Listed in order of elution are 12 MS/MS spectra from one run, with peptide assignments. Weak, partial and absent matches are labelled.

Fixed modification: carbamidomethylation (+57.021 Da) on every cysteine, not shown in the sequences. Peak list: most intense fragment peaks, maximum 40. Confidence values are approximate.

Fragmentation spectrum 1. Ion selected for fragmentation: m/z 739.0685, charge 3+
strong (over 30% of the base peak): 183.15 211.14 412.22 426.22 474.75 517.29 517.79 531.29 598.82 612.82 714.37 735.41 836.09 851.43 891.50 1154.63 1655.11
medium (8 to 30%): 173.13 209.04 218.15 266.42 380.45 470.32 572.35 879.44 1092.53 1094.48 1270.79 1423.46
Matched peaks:
| m/z | ion |
|---|---|
| 572.35 | y6 |
| 735.41 | y7 |
| 891.50 | y9 |
| 470.32 | b4 |
| 714.37 | b6 |
| 851.43 | b7 |
| 426.22 | b7++ |
| 474.75 | b8++ |
| 531.29 | b9++ |
| 612.82 | b10++ |
| 173.13 | a2 |
| 183.15 | int PL-CO |
| 211.14 | int PL |
Matches:
* SIIREDHPLYVGVYGGLIGR with an M+1 precursor, probability 90%
Molecular formula: C101H160N28O28
Matched intensity: 56%
Protein: Pyruvate decarboxylase (cfp, A0A0K2GF34)
Protein positions: 246-265
Order taken from the database: S1-R4, E5-D6, G12-V13, G15-R20

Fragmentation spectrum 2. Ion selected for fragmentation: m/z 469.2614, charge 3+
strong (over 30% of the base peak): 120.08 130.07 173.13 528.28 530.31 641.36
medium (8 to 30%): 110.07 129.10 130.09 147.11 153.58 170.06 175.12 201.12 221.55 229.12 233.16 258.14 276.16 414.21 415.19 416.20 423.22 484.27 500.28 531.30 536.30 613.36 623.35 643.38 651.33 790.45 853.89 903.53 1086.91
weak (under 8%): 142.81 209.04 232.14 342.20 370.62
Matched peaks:
| m/z | ion |
|---|---|
| 147.11 | y1 |
| 276.16 | y2 |
| 423.22 | y3 |
| 536.30 | y4 |
| 651.33 | y5 |
| 415.19 | b3 |
| 528.28 | b4 |
| 641.36 | b5 |
| 129.10 | y1-H2O |
| 130.09 | y1-NH3 |
| 258.14 | y2-H2O |
| 130.07 | y2-NH3++ |
| 623.35 | b5-H2O |
| 500.28 | a4 |
| 201.12 | int LD-CO |
| 229.12 | int LD |
| 342.20 | int LLD |
| 120.08 | imm. F |
Matches:
* EREILLDLFEK with an M+1 precursor, probability 99%
Molecular formula: C64H105N15O20
Matched intensity: 61%
Protein: NADH-quinone oxidoreductase, subunits C and D (nuoCD, A0A0K2G8R0)
Protein positions: 326-336
Order taken from the database: E1-E3

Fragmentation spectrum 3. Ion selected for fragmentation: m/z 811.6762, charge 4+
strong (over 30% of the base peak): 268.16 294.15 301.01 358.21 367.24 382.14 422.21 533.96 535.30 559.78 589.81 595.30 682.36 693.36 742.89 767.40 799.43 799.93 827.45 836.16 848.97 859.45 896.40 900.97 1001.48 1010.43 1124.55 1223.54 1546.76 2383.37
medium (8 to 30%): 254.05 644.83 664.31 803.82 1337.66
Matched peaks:
| m/z | ion |
|---|---|
| 896.40 | y7 |
| 1010.43 | y8 |
| 1223.54 | y10 |
| 1546.76 | y13 |
| 367.24 | b4 |
| 742.89 | b15++ |
| 799.43 | b16++ |
| 848.97 | b17++ |
| 268.16 | int PVA |
| 799.93 | b16++ 13C |
Matches:
* VPVAIFGHIGNGNAHIVPLLNVNDDKDFEK with an M+1 precursor, probability 60%

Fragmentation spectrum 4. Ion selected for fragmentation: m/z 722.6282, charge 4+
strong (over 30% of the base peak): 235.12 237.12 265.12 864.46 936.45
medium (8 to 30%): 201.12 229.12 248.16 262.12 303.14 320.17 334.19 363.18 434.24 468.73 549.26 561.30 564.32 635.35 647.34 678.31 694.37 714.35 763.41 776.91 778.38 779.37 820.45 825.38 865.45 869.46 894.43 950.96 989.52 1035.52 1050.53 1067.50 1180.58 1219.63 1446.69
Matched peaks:
| m/z | ion |
|---|---|
| 248.16 | y2 |
| 363.18 | y3 |
| 647.34 | y6 |
| 778.38 | y7 |
| 1219.63 | y11 |
| 776.91 | y14++ |
| 869.46 | y16++ |
| 320.17 | b2 |
| 936.45 | b8 |
| 468.73 | b8++ |
| 1035.52 | b9 |
| 303.14 | b2-NH3 |
| 229.12 | b4-NH3++ |
| 989.52 | b18-NH3++ |
| 334.19 | int PHV |
Matches:
* YRPGTFVDVIGQPHVVQTLMNAVDTK with an M+2 precursor, probability 90%
Molecular formula: C129H205N35O38S
Matched intensity: 35%
Protein: DNA polymerase III subunit gamma/tau (dnaX, A0A0K2G706)
Protein positions: 10-35
Order taken from the database: Y1-R2, P3-D8, G11-Q12, P13-V15, V16-L19, N21-V23, T25-K26

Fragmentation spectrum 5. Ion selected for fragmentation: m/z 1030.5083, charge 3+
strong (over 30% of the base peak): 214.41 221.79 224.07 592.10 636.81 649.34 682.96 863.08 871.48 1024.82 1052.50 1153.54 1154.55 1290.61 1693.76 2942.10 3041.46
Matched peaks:
| m/z | ion |
|---|---|
| 1052.50 | y9 |
| 1153.54 | y10 |
| 1290.61 | y11 |
| 871.48 | b8 |
| 649.34 | b13++ |
| 636.81 | y11-H2O++ |
Matches:
* RGIVVMNTPGGNTVTTAEHTLSMICAMAR with an M+1 precursor, probability 60%

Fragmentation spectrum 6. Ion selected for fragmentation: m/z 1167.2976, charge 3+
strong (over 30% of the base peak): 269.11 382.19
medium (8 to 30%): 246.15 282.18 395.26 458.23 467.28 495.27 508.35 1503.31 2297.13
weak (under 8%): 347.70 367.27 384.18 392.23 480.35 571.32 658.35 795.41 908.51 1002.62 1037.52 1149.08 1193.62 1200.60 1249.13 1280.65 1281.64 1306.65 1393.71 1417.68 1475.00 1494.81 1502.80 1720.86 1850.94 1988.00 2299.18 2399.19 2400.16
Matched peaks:
| m/z | ion |
|---|---|
| 246.15 | y2 |
| 458.23 | y4 |
| 571.32 | y5 |
| 658.35 | y6 |
| 795.41 | y7 |
| 1037.52 | y9 |
| 1193.62 | y11 |
| 1280.65 | y12 |
| 1720.86 | y16 |
| 2297.13 | y21 |
| 1149.08 | y21++ |
| 1249.13 | y23++ |
| 1502.80 | y28++ |
| 269.11 | b2 |
| 382.19 | b3 |
| 495.27 | b4 |
| 1002.62 | b9 |
| 467.28 | a4 |
| 282.18 | int PLA |
| 395.26 | int IPLA |
| 508.35 | int PLALL |
| 1503.31 | y28++ 13C |
Matches:
* MHLIPLALLVTPNVHEAQQLSGVEIHSLPDAR with an M+1 precursor, probability 90%
Molecular formula: C156H256N44O45S
Matched intensity: 80%
Protein: hydroxymethylpyrimidine kinase (thiD, A0A0K2G988)
Protein positions: 129-160
Order taken from the database: M1-H2, P5-L9, V10-T11, P12-E16, A17-L20, G22-V23, E24-I25, P29-D30, A31-R32

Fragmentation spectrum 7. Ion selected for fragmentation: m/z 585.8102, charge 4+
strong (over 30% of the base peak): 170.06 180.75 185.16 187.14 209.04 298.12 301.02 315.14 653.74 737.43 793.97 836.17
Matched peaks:
| m/z | ion |
|---|---|
| 737.43 | y13++ |
| 793.97 | y14++ |
Matches:
* MNCYALLGVIHSLWRPVPGR with an M+1 precursor, probability 60%

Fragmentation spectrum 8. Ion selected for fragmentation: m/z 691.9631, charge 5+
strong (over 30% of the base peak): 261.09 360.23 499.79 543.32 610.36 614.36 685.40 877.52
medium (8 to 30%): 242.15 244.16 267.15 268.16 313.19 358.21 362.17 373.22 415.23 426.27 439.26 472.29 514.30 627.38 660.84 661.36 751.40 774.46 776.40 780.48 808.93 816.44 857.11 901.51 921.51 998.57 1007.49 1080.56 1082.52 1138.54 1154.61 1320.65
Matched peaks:
| m/z | ion |
|---|---|
| 373.22 | y3 |
| 472.29 | y4 |
| 543.32 | y5 |
| 614.36 | y6 |
| 685.40 | y7 |
| 816.44 | y8 |
| 261.09 | b2 |
| 1154.61 | b21-H2O++ |
| 242.15 | int AAV |
| 313.19 | int AAAV |
Matches:
* MEVTAAHGKPVVVPLKEWTHDLEAMAAAVTPR with an M+1 precursor, probability 60%

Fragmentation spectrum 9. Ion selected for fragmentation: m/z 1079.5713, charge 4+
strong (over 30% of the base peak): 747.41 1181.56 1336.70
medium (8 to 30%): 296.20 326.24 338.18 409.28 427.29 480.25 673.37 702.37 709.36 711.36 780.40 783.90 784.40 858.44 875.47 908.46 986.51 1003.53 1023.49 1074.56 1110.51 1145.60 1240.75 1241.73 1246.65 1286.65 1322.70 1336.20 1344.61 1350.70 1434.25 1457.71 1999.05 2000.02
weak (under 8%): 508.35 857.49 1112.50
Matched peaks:
| m/z | ion |
|---|---|
| 338.18 | y2 |
| 480.25 | y4 |
| 747.41 | y7 |
| 875.47 | y8 |
| 1003.53 | y9 |
| 1074.56 | y10 |
| 1145.60 | y11 |
| 1246.65 | y12 |
| 711.36 | b13++ |
| 1999.05 | b18 |
| 1286.65 | b23++ |
| 1336.20 | b24++ |
| 1434.25 | b26++ |
| 858.44 | y8-NH3 |
| 986.51 | y9-NH3 |
| 702.37 | b13-H2O++ |
| 783.90 | b14-H2O++ |
| 784.40 | b14-NH3++ |
| 296.20 | int VPV |
| 409.28 | int LVPV |
| 673.37 | int PEHPLV |
| 1336.70 | b24++ 13C |
Matches:
* IFTTRPDTLFGATYMVLAPEHPLVPVVTTAAQQPAVAAYR with an M+2 precursor, probability 90%
Molecular formula: C199H310N50O55S
Matched intensity: 63%
Protein: Leucine--tRNA ligase (leuS, A0A0K2GJ43)
Protein positions: 245-284
Order taken from the database: I1-T13, Y14-A18, P19-L23, P25-V26, V27-T28, P34-V36, Y39-R40

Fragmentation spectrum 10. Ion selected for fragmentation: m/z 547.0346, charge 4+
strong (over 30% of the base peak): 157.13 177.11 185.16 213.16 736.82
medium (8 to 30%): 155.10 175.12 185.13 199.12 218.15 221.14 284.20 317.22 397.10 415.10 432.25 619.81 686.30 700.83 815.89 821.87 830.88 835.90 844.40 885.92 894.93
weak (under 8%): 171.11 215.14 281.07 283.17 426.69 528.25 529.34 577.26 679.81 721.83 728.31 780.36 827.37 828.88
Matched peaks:
| m/z | ion |
|---|---|
| 218.15 | y2 |
| 317.22 | y3 |
| 432.25 | y4 |
| 815.89 | y15++ |
| 844.40 | y16++ |
| 894.93 | y17++ |
| 213.16 | b2 |
| 284.20 | b3 |
| 835.90 | y16-NH3++ |
| 885.92 | y17-H2O++ |
| 185.16 | a2 |
Matches:
* VIAITGGSDMIGILNFLDVAK plus a calcium ion in place of two protons (+37.947 Da), site not determined, probability 40%

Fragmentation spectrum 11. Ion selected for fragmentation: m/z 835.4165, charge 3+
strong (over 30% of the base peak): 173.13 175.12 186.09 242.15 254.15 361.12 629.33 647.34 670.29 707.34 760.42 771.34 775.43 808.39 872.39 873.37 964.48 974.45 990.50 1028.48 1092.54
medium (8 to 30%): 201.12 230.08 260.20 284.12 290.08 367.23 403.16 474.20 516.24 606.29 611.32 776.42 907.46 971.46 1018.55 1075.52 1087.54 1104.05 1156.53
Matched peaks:
| m/z | ion |
|---|---|
| 175.12 | y1 |
| 670.29 | y5 |
| 771.34 | y6 |
| 872.39 | y7 |
| 971.46 | y8 |
| 1028.48 | y9 |
| 1156.53 | y10 |
| 647.34 | b6 |
| 760.42 | b7 |
| 606.29 | y5-CH4SO |
| 808.39 | y7-CH4SO |
| 907.46 | y8-CH4SO |
| 964.48 | y9-CH4SO |
| 1092.54 | y10-CH4SO |
| 516.24 | b5-H2O |
| 629.33 | b6-H2O |
| 361.12 | int CEA |
| 403.16 | int LCE |
| 474.20 | int LCEA |
Matches:
* FGLTDLILCEALQGVTTNSM(+15.99)FR with an M+2 precursor, probability 90%
Molecular formula: C109H176N28O35S2
Matched intensity: 55%
Protein: Ribonuclease VapC (vapC, A0A0K2GGQ0)
Protein positions: 33-54
Order taken from the database: F1-L6, L8-L12, N18-F21

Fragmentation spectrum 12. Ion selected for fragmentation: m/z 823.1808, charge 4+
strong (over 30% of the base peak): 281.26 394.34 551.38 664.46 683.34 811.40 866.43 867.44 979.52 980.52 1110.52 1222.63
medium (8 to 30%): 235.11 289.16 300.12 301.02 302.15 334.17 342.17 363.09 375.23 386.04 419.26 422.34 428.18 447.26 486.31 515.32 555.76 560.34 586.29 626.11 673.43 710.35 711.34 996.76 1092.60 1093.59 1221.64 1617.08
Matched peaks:
| m/z | ion |
|---|---|
| 289.16 | y2 |
| 586.29 | y5 |
| 683.34 | y6 |
| 342.17 | y6++ |
| 811.40 | y7 |
| 1110.52 | y10 |
| 555.76 | y10++ |
| 235.11 | b2 |
| 334.17 | b3 |
| 447.26 | b4 |
| 560.34 | b5 |
| 673.43 | b6 |
| 419.26 | a4 |
| 300.12 | int PSD |
| 428.18 | int PSDQ |
Matches:
* YAVLLLFPLLVGWQTFGSTAPSDQPPAENR with an M+2 precursor, probability 90%
Molecular formula: C154H231N37O43
Matched intensity: 34%
Protein: Putative Cytochrome c (NITMOv2_0739, A0A0K2G8B3)
Protein positions: 83-112
Order taken from the database: Y1-A2, F7-A20, P21-D23, P26-E28, N29-R30

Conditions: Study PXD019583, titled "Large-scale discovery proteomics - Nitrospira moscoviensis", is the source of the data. Taxonomy: Nitrospira moscoviensis. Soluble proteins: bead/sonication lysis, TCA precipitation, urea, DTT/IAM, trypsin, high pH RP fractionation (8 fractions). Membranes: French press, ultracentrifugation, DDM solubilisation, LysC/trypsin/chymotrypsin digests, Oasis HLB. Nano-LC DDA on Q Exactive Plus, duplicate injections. Conditions of this sample: run type: fraction series; strain: M-1; genome: NZ_CP011801.1; material: cells; medium: NOB mineral salts medium with nitrite; setting: membrane bioreactor, steady state; extract: soluble protein fraction, high pH reversed-phase fractionated; fraction: high pH fraction 8. Protein digestion was performed with trypsin.